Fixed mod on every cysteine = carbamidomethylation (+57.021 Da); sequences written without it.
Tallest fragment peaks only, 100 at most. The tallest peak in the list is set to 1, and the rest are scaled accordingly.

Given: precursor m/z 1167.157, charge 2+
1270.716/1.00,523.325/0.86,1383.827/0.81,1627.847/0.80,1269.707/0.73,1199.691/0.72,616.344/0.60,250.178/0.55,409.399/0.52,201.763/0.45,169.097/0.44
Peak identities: 616.344 y6 | 1269.707 y13 | 169.097 b2 +AP | 523.325 b6 | 1270.716 y13 M+1
Rank 1: APAVLAALDEIAAEGLVLSGPVTR
Reliability: low

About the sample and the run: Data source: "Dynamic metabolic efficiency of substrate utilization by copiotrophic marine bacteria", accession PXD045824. Organisms in this study: Alteromonas macleodii and Ruegeria pomeroyi DSS-3. The sample: strain: DSS-3; material: cells; medium: acetate. Digestion protease: trypsin. The spectra were recorded on Orbitrap Fusion.